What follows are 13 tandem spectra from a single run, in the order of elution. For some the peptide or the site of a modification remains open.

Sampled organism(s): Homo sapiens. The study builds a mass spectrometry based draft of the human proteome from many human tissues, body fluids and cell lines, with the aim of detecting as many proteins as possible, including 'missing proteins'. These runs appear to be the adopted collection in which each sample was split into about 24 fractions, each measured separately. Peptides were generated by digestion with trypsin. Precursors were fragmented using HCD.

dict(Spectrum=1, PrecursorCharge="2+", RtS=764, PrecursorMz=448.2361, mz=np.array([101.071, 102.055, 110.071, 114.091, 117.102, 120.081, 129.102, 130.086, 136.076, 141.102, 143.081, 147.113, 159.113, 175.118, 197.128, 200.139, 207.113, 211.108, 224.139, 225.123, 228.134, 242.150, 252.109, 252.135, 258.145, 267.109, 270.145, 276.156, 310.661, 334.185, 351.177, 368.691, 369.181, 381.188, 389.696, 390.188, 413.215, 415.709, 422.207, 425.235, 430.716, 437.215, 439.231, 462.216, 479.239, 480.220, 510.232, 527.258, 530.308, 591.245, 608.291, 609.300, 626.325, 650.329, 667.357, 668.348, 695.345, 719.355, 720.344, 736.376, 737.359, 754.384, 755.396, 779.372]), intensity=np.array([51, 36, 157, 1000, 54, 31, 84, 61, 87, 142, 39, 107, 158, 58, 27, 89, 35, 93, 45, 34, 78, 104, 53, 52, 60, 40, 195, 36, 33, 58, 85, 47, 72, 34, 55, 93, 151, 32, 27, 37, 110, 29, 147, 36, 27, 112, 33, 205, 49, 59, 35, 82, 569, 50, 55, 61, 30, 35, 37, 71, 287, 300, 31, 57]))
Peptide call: (ac)-VQVNHEK
Match confidence: 0.99
Modifications: acetylation on the N-terminus | From protein: Hexokinase-1 (HK1, P19367) | Residues: 95-101 | Species: Homo sapiens | Neutral mass: 894.458 Da
Annotation:
imm(Q) 101.071
imm(E) 102.055
imm(H) 110.071
a1 114.091
y1-H2O 129.102
y1-NH3 130.086
y1 147.113
int. QV-CO 200.139
int. QV 228.134
a2 242.150
int. NH 252.109
b2-H2O 252.135
y2-H2O 258.145
int. HE 267.109
b2 270.145
y2 276.156
b5++ 310.661
int. VNH 351.177
y6-H2O++ 368.691
y6-NH3++ 369.181
y3 413.215
p-H2O++ 439.231
int. QVNH 479.239
int. VNHE 480.220
y4-NH3 510.232
y4 527.258
y5-NH3 609.300
y5 626.325
y6-H2O 736.376
y6-NH3 737.359
y6 754.384

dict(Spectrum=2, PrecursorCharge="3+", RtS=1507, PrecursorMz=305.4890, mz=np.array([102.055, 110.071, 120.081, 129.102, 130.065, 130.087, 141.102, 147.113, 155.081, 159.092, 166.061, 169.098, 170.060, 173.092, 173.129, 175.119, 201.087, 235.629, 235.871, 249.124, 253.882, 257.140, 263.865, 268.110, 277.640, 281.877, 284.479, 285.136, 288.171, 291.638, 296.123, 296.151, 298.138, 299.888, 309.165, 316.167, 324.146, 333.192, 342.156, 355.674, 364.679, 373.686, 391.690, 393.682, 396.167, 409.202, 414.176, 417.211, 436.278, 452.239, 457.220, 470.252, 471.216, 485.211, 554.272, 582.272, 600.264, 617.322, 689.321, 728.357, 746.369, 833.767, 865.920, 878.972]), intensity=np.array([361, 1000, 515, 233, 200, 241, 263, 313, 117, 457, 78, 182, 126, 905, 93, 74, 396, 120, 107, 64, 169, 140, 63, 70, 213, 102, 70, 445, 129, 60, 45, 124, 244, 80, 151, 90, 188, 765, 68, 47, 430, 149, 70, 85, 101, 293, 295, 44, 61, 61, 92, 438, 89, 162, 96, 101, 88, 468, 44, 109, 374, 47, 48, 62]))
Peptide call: PAEFHWK
Match confidence: 0.99
Modifications: none | Neutral mass: 913.445 Da
Annotation:
imm(E) 102.055
imm(H) 110.071
imm(F) 120.081
y1-H2O 129.102
y1-NH3 130.087
a2 141.102
y1 147.113
imm(W) 159.092
b2 169.098
int. AE-CO 173.092
int. AE 201.087
y3++ 235.629
int. FH-CO 257.140
int. FH 285.136
b5++ 291.638
int. HW-CO 296.151
b3 298.138
y4++ 309.165
y2-NH3 316.167
int. HW 324.146
y2 333.192
y5-H2O++ 364.679
y5++ 373.686
int. EFH-H2O 396.167
y6++ 409.202
int. EFH 414.176
y3-H2O 452.239
y3 470.252
int. FHW 471.216
a5 554.272
b5 582.272
y4 617.322
y5-H2O 728.357
y5 746.369

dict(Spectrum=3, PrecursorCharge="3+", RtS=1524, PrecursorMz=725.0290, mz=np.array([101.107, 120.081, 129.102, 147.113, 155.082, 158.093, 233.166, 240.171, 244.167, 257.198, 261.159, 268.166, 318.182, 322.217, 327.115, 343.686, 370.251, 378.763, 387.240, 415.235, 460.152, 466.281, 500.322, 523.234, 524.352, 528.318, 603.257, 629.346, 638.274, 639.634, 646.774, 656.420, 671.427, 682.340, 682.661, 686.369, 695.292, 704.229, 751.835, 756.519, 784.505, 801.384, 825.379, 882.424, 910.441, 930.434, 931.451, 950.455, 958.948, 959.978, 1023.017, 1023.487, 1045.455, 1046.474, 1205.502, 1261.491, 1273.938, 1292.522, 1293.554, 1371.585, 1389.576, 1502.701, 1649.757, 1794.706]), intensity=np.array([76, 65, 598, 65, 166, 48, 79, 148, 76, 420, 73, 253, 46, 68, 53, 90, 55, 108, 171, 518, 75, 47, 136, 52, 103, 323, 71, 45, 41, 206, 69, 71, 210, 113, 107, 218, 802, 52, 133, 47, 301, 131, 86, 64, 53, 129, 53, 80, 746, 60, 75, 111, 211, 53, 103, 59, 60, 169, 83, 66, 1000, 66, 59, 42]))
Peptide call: KKPGIFIPSC(cam)DEDGYYRK
Match confidence: 0.99
Modifications: carbamidomethylation on C10 | From protein: Testican-2 (SPOCK2, Q92563) | Residues: 328-345 | Species: Homo sapiens | Neutral mass: 2172.065 Da
Annotation:
a1 101.107
imm(F) 120.081
b2++ 129.102
y1 147.113
int. PG 155.082
int. IF-CO 233.166
b2-NH3 240.171
b2 257.198
int. IF 261.159
int. PGI 268.166
int. GIF 318.182
y5++ 343.686
int. PGIF 415.235
int. PSC(cam)D 460.152
y3 466.281
y8++ 523.234
b5 524.352
int. PGIFI 528.318
y9++ 603.257
y4 629.346
y16+++ 639.634
y10++ 646.774
b6 671.427
y5 686.369
y11++ 695.292
y12++ 751.835
a7 756.519
b7 784.505
y6 801.384
y13++ 825.379
y7 930.434
y16++ 958.948
y8 1045.455
y9 1205.502
y10 1292.522
y11-H2O 1371.585
y11 1389.576
y13 1649.757

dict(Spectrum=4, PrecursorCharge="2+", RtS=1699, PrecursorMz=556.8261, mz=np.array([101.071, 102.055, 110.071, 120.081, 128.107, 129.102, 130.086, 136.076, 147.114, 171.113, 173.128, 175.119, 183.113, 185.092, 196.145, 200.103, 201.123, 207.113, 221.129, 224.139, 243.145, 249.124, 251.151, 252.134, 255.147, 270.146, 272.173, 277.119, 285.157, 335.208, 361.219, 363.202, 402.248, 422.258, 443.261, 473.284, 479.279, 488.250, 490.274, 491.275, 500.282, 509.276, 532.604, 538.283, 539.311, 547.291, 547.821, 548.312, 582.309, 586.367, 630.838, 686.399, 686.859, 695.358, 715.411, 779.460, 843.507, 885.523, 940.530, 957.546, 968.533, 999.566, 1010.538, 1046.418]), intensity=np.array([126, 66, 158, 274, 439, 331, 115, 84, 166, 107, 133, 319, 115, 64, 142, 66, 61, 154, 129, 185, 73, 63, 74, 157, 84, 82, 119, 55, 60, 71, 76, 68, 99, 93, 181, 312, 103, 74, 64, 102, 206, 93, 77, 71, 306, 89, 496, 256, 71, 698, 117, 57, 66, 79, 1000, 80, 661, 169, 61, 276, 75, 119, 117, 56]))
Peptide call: (ac)-INKELANIR
Match confidence: 0.99
Modifications: acetylation on the N-terminus | Neutral mass: 1111.638 Da
Annotation:
imm(E) 102.055
a1 128.107
y1 175.119
int. NK 243.145
b2-H2O 252.134
b2 270.146
y3 402.248
y7++ 422.258
y4 473.284
y8++ 479.279
b4-H2O 509.276
p-H2O++ 547.821
p-NH3++ 548.312
y5 586.367
y6 715.411
y7 843.507
y8-NH3 940.530
y8 957.546

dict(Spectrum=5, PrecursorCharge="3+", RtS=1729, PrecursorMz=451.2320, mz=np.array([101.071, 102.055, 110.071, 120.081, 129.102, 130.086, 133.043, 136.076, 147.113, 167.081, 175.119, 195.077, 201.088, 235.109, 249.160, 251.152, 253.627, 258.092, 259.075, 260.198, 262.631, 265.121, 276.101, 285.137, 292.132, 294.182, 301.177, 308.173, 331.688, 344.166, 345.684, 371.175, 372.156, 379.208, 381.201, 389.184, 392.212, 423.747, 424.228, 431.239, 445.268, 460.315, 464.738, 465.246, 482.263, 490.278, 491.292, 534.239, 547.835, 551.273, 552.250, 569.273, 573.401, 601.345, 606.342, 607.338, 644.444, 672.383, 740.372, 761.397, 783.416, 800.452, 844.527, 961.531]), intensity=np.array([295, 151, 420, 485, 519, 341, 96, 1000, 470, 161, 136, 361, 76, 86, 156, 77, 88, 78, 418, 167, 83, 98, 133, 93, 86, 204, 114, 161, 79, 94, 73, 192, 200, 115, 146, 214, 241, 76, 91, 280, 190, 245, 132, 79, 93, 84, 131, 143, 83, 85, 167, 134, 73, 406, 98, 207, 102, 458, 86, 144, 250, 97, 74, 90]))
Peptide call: QM(ox)LYQAGLHFK
Match confidence: 0.99
Modifications: oxidation on M2 | From protein: Beta-mannosidase (MANBA, O00462) | Residues: 594-604 | Species: Homo sapiens | Neutral mass: 1350.674 Da
Annotation:
a1 101.071
imm(H) 110.071
imm(F) 120.081
y1-H2O 129.102
y1-NH3 130.086
imm(Y) 136.076
y1 147.113
int. LH 251.152
b2-H2O 258.092
b2-NH3 259.075
b2 276.101
int. HF 285.137
int. YQ 292.132
y2 294.182
y5++ 301.177
int. GLH 308.173
b3-H2O 371.175
b3-NH3 372.156
int. AGLH 379.208
b3 389.184
y7-NH3++ 392.212
y3 431.239
y8++ 482.263
b4-H2O 534.239
b4 552.250
y5 601.345
y6 672.383
y7-NH3 783.416
y7 800.452

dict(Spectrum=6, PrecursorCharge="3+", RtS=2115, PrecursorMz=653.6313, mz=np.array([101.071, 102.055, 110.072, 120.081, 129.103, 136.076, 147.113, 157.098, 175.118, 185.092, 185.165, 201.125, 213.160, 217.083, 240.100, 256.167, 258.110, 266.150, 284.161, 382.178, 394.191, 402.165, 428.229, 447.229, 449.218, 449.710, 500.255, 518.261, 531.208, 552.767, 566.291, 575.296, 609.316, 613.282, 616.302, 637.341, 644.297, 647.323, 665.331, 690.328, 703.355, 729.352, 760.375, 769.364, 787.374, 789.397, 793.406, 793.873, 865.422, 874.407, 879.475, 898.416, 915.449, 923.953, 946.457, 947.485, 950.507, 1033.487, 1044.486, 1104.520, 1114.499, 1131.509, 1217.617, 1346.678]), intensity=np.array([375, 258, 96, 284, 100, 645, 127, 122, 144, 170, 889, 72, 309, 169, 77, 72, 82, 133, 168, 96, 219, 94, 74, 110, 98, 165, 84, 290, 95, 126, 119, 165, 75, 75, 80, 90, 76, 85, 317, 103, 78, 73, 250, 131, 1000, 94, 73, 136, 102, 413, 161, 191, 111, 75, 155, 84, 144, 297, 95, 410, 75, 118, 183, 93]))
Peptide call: PSVYAFYSEQPDFSGHK
Match confidence: 0.90
Modifications: none | From protein: Autotaxin (ENPP2, Q13822) | Residues: 301-317 | Species: Homo sapiens | Neutral mass: 1957.872 Da
Annotation:
imm(Q) 101.071
imm(E) 102.055
imm(H) 110.072
imm(F) 120.081
y1-H2O 129.103
imm(Y) 136.076
y1 147.113
a2 157.098
b2 185.092
int. SE 217.083
int. EQ-H2O 240.100
a3 256.167
int. EQ 258.110
b3-H2O 266.150
b3 284.161
int. YAF 382.178
y7++ 394.191
y4 428.229
b4 447.229
y8-H2O++ 449.218
y8-NH3++ 449.710
b5-H2O 500.255
b5 518.261
y5 575.296
b6-H2O 647.323
b6 665.331
y6 690.328
y7-H2O 769.364
y7 787.374
y8-NH3 898.416
y10 1131.509

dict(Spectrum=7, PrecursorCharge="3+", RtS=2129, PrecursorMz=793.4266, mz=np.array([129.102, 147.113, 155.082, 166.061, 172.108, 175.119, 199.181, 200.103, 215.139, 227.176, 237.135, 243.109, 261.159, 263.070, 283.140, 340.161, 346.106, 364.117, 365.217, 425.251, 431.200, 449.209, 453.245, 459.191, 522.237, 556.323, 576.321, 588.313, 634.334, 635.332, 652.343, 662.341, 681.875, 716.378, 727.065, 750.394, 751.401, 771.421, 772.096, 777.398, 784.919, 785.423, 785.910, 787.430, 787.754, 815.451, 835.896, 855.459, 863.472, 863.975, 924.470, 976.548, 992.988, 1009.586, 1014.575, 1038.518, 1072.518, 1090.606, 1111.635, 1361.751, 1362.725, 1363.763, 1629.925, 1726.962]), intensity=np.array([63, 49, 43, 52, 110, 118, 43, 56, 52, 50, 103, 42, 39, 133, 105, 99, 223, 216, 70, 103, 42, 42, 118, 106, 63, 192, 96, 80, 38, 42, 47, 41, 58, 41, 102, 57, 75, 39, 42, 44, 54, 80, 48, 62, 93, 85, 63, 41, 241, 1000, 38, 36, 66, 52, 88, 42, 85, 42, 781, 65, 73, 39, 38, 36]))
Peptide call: QAPGQGLPPVAPILN(deam)AHQPSTQR
Match confidence: 0.80
Other candidates: QAPGQGLPPVAPILNAHQPSTQR via the M+1 peak, 0.10
From protein: Integrin alpha-7 (ITGA7, Q13683) | Residues: 649-671 | Species: Homo sapiens | Neutral mass: 2377.258 Da
Annotation, assuming the first:
a2 172.108
y1 175.119
b2 200.103
int. GQG 243.109
int. PGQ 283.140
int. PGQG 340.161
int. PGQGL 453.245
b6-NH3 522.237
y5 588.313
b7-H2O 634.334
b7 652.343
y12++ 681.875
y6 716.378
y21+++ 727.065
p-H2O+++ 787.430
p-NH3+++ 787.754
y15++ 815.451
y16-NH3++ 855.459
y16++ 863.975
y8 924.470
y12 1362.725
y16 1726.962

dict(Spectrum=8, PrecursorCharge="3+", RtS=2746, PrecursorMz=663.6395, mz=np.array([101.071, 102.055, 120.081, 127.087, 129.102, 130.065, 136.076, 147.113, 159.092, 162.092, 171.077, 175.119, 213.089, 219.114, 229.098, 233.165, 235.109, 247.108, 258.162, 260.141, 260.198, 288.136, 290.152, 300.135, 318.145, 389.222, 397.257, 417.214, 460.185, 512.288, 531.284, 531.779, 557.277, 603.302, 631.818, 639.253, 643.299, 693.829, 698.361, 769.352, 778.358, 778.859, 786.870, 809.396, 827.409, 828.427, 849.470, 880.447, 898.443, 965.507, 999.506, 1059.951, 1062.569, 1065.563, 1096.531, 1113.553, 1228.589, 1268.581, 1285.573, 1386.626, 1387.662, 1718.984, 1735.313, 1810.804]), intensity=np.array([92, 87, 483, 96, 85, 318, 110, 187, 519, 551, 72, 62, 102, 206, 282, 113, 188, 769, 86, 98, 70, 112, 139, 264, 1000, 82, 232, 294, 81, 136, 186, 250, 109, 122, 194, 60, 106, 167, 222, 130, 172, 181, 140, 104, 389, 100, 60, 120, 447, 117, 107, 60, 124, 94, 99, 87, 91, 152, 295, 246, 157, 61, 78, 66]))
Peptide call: (ac)-FGAVWTGDNTAEWDHLK
Match confidence: 0.99
Modifications: acetylation on the N-terminus | From protein: Neutral alpha-glucosidase AB (GANAB, Q14697) | Residues: 611-627 | Species: Homo sapiens | Neutral mass: 1987.897 Da
Annotation:
imm(E) 102.055
imm(F) 120.081
y1-H2O 129.102
y1 147.113
imm(W) 159.092
a1 162.092
a2 219.114
b2-H2O 229.098
b2 247.108
int. WT-CO 260.141
y2 260.198
int. WT 288.136
a3 290.152
b3-H2O 300.135
b3 318.145
a4 389.222
y3 397.257
b4 417.214
int. WTGD 460.185
y4 512.288
y9++ 557.277
b5 603.302
y11++ 643.299
y12++ 693.829
y5 698.361
y13-NH3++ 778.358
y13-NH3++ isotope 778.859
y13++ 786.870
y6-H2O 809.396
y6 827.409
y7-H2O 880.447
y7 898.443
y8 999.506
y9 1113.553
y11 1285.573
y12 1386.626

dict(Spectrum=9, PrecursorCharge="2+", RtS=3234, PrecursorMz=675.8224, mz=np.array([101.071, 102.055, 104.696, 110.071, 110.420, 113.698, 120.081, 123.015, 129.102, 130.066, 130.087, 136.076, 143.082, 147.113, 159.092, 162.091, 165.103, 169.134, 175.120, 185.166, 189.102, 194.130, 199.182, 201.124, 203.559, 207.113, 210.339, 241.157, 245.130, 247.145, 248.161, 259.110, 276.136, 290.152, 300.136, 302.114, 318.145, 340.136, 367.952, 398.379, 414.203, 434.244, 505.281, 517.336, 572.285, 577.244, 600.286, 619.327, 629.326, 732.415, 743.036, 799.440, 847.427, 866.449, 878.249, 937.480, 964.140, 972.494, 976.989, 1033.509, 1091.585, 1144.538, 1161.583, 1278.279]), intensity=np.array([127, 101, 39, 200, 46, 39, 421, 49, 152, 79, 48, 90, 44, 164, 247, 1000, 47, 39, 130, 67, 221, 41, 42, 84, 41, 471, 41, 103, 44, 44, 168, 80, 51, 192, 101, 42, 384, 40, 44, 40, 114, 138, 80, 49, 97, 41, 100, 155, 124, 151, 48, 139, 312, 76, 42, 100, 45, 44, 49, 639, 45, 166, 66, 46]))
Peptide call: (ac)-FQWDLNAWTK
Match confidence: 0.90
Modifications: acetylation on the N-terminus | From protein: Transcription intermediary factor 1-beta (TRIM28, Q13263) | Residues: 391-400 | Species: Homo sapiens | Neutral mass: 1349.630 Da
Annotation:
imm(Q) 101.071
imm(F) 120.081
y1-H2O 129.102
y1-NH3 130.087
y1 147.113
imm(W) 159.092
a1 162.091
y2 248.161
a2 290.152
b2-H2O 300.136
int. WD 302.114
b2 318.145
int. DLNA 414.203
y3 434.244
y4 505.281
y9-H2O++ 572.285
y5 619.327
y6 732.415
y7 847.427
y8 1033.509
y9-NH3 1144.538
y9 1161.583

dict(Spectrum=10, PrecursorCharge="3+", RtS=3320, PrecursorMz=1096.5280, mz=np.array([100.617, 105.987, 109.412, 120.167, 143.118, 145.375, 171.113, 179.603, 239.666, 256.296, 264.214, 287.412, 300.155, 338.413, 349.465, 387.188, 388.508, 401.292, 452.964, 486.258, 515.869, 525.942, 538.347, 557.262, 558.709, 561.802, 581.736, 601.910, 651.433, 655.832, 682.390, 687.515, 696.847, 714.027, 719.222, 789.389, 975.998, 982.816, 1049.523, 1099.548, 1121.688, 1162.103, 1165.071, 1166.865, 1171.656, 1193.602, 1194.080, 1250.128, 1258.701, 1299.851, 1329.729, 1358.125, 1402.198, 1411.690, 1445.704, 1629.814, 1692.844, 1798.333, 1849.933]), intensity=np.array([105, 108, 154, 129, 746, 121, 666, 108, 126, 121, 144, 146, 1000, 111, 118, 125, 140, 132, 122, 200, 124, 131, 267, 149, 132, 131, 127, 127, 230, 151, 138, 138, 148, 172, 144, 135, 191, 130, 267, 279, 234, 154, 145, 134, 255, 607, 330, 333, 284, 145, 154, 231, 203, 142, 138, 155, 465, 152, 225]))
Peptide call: GIEVSSSELGMTFTGVDTM(ox)ASYEEVLHLLR
Match confidence: 0.90
Modifications: oxidation on M19 | From protein: Calsyntenin-1 (CLSTN1, O94985) | Residues: 747-776 | Species: Homo sapiens | Neutral mass: 3286.562 Da
Annotation:
a2 143.118
b2 171.113
b3 300.155
int. SELG 387.188
y3 401.292
b5 486.258
y4 538.347
y5 651.433
y13++ 789.389
y19++ 1099.548
y20++ 1165.071
y9 1171.656
y21++ 1193.602
y22++ 1250.128
y10 1258.701
y11 1329.729
y14 1692.844

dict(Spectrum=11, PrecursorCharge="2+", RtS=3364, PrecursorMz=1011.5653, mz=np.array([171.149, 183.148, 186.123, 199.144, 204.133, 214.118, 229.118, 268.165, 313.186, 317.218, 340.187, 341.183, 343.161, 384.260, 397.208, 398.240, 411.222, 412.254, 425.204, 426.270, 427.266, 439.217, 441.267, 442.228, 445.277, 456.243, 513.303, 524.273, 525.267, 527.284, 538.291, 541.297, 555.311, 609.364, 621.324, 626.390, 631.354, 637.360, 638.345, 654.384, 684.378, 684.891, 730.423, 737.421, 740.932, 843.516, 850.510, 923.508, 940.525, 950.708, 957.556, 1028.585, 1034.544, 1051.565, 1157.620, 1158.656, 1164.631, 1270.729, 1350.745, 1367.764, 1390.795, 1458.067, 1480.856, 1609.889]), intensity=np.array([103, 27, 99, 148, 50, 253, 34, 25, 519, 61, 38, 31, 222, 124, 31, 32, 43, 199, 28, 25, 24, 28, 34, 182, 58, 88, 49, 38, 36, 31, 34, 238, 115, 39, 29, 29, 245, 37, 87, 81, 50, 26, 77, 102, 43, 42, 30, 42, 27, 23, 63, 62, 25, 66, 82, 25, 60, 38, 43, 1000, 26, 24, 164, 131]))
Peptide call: VVNVELPIEANLVWQLGK via the M+1 peak
Match confidence: 0.90
Modifications: none | From protein: Heat shock protein 105 kDa (HSPH1, Q92598) | Residues: 591-608 | Species: Homo sapiens | Neutral mass: 2021.116 Da (M+1 peak)
Annotation:
a2 171.149
y2-H2O 186.123
b2 199.144
y2 204.133
int. VN 214.118
int. VE 229.118
b3 313.186
y3 317.218
int. ELP 340.187
int. NVE 343.161
a4 384.260
int. ANLV 398.240
int. PIEA 411.222
b4 412.254
y4-H2O 427.266
int. VNVE 442.228
y4 445.277
int. NVEL 456.243
a5 513.303
b5-NH3 524.273
int. PIEAN 525.267
b5 541.297
a6 626.390
y5 631.354
b6-NH3 637.360
int. PIEANL 638.345
b6 654.384
y12++ 684.378
y6 730.423
y13++ 740.932
y7 843.516
y8-NH3 940.525
y8 957.556
y9 1028.585
y10 1157.620
y11 1270.729
y12-NH3 1350.745
y12 1367.764
b13 1390.795
y13 1480.856
y14 1609.889

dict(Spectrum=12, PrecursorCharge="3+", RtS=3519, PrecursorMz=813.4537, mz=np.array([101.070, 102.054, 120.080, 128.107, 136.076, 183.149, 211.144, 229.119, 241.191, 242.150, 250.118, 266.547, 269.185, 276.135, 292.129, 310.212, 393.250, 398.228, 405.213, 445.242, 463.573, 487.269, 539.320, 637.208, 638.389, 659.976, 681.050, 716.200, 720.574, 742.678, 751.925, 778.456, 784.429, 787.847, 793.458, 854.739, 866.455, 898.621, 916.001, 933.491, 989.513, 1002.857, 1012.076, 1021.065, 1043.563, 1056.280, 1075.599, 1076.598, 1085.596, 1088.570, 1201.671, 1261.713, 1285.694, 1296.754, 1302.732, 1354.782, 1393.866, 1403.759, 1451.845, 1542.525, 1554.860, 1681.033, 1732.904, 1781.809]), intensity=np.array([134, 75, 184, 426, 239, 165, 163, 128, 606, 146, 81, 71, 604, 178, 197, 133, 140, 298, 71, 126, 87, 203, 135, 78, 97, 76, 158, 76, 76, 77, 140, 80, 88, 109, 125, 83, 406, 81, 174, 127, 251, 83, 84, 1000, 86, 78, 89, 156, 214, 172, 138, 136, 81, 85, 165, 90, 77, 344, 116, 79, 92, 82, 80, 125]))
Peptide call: (ac)-LLEPLVTQVTTLVNTSNKGPSGK
Match confidence: 0.90
Modifications: acetylation on the N-terminus | From protein: Catenin alpha-2 (CTNNA2, P26232) | Residues: 27-49 | Species: Homo sapiens | Neutral mass: 2437.339 Da
Annotation:
imm(Q) 101.070
imm(E) 102.054
a1 128.107
int. PL-CO 183.149
int. PL 211.144
a2 241.191
b2 269.185
int. PLV 310.212
b3 398.228
y5 445.242
int. PLVTQ 539.320
int. PLVTQV 638.389
y20+++ 681.050
y15++ 751.925
y17++ 866.455
y18++ 916.001
y10 989.513
y20-H2O++ 1012.076
y20++ 1021.065
y21-H2O++ 1076.598
y21++ 1085.596
y11 1088.570
y12 1201.671
y13-NH3 1285.694
y14 1403.759

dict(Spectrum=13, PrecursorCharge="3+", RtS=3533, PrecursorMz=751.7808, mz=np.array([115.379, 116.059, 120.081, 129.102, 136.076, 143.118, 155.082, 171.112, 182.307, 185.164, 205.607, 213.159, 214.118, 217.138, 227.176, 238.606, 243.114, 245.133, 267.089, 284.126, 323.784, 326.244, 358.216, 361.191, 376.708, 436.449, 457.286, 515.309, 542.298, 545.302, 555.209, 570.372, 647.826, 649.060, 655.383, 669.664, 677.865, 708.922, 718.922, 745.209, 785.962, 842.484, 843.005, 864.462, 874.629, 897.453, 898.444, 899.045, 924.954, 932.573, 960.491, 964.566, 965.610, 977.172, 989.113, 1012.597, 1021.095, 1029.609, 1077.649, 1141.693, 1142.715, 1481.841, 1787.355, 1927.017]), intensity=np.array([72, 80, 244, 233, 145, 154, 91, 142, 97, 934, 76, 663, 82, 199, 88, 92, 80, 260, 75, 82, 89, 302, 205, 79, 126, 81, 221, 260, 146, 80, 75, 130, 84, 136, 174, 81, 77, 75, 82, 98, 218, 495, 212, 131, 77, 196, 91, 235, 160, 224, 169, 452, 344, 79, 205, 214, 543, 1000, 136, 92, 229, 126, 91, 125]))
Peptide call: VIIMILNGEKLPGLLM(ox)TIIR
Match confidence: 0.90
Modifications: oxidation on M16 | From protein: Coatomer subunit beta (COPB1, P53618) | Residues: 45-64 | Species: Homo sapiens | Neutral mass: 2252.321 Da
Annotation:
int. GL-CO 143.118
int. PG 155.082
int. GL 171.112
a2 185.164
b2 213.159
int. IM-CO 217.138
int. II 227.176
int. IM 245.133
b3 326.244
int. IIM 358.216
b4 457.286
y9++ 515.309
b5 570.372
y14++ 785.962
y15++ 842.484
y16++ 899.045
y8 932.573
y17++ 964.566
y9-NH3 1012.597
y18++ 1021.095
y9 1029.609
y19++ 1077.649
y10 1142.715